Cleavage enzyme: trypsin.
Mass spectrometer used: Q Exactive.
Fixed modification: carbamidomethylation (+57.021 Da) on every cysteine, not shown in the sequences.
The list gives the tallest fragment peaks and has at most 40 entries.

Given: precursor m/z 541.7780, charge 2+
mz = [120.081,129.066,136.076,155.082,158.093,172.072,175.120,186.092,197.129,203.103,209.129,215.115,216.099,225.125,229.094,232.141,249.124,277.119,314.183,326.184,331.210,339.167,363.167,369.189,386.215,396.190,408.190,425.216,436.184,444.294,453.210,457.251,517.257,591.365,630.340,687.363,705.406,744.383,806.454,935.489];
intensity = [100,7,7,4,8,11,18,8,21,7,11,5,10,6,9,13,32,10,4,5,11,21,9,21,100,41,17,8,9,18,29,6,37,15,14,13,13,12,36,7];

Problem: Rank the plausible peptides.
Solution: [-17.0265]-QINGGLMPGGR, confident

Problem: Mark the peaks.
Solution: y4 386.215, b4 396.190, y5 517.257, b5 453.210, b3 339.167, a2 197.129, y4-17 369.189, y1 175.120, y6 630.340, y7 687.363, y2 232.141, y8 744.383, int(NG) 172.072, b5-17 436.184, int(NGG) 229.094, a5 425.216, y1-17 158.093, b2 225.125, y2-17 215.115, int(PG) 155.082
Further peaks fit a co-eluting peptide: FETNFLVGR, 2+, precursor 541.79. Ions: b2 277.119, y3 331.210, y4 444.294, y5 591.365, y6 705.406, y7 806.454